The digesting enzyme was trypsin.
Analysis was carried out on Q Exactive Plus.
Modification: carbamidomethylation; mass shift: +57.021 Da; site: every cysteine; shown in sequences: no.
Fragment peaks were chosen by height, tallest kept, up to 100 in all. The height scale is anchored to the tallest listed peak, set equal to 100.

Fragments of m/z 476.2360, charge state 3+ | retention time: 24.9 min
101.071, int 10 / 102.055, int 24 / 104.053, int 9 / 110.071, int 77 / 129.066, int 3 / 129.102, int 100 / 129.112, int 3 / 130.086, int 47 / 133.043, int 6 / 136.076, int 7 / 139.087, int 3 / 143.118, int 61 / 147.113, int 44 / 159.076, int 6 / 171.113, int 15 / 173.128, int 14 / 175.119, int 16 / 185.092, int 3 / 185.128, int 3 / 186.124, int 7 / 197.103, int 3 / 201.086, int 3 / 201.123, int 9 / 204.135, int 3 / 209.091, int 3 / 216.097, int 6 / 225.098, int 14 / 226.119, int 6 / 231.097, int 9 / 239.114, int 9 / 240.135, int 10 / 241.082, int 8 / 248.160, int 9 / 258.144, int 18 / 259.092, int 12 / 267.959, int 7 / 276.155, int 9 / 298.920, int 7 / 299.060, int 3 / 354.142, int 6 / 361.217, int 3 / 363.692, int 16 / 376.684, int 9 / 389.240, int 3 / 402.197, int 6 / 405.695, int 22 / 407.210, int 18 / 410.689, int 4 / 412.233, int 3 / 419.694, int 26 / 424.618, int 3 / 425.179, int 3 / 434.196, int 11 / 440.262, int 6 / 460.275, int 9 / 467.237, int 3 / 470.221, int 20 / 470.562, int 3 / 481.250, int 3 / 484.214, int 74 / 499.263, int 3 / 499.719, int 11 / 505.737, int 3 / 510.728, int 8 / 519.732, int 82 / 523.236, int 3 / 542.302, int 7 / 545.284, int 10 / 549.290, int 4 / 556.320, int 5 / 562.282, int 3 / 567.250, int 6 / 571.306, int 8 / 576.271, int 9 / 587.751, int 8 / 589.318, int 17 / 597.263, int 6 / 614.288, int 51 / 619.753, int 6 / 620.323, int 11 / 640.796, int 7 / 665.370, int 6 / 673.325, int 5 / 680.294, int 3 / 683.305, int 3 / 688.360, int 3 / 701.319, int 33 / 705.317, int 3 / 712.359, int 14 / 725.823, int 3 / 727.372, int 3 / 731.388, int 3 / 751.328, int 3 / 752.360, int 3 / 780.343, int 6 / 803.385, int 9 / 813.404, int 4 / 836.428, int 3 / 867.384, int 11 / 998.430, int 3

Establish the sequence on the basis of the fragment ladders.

Charge 3+ and m/z 476.2360 put the neutral mass of the precursor at 1425.686 Da.

y ladder (C-terminus first), start = water + proton (19.018):
y1 147.113: +128.095 = K
y2 276.155: +129.042 = E
y3 389.240: +113.085 = L/I
y4 460.275: +71.035 = A
y5 589.318: +129.043 = E
y7 813.404: +224.086 = a gap (could be H + S, in either order)
From the final y ion to the whole peptide (MH+): 613.29 = residues not identified by this step

b series, N-terminal end first, starting from the mass of a proton (1.007):
b(n) 412.233: +411.226 = residues not identified by this step
b(n) 499.263: +87.030 = S
b(n) 614.288: +115.025 = D
b(n) 701.319: +87.031 = S

From b 701.319, y 589.318 and the neutral mass: 137.06 = H

These singly charged ions give only part of the sequence: [411.226 Da]SDSHEALEK. Each L may be isoleucine.

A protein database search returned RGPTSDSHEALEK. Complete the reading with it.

411.226: RGPT, 411.223 by calculation
Calculated mass 1425.685 Da; observed 1425.686 Da.

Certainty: 99%
Labelled peaks:
m/z 102.055: immonium E
m/z 110.071: immonium H
m/z 129.102: y1-H2O+
m/z 129.112: a1+
m/z 130.086: y1-NH3+
m/z 147.113: y1+
m/z 185.128: int. AL
m/z 197.103: b2-NH3+
m/z 201.086: int. EA
m/z 225.098: int. SH
m/z 258.144: y2-H2O+
m/z 276.155: y2+
m/z 354.142: int. SHE
m/z 363.692: y6++
m/z 389.240: y3+
m/z 407.210: y7++
m/z 410.689: b8-H2O++
m/z 412.233: b4+
m/z 419.694: b8++
m/z 425.179: int. SHEA
m/z 460.275: y4+
m/z 470.562: prec-NH3+++
m/z 481.250: b5-H2O+
m/z 484.214: b9++
m/z 499.263: b5+
m/z 499.719: y9-NH3++
m/z 510.728: b10-H2O++
m/z 519.732: b10++
m/z 571.306: y5-H2O+
m/z 576.271: b11++
m/z 589.318: y5+
m/z 597.263: b6-NH3+
m/z 614.288: b6+
m/z 640.796: b12++
m/z 673.325: a7+
m/z 683.305: b7-H2O+
m/z 701.319: b7+
m/z 813.404: y7+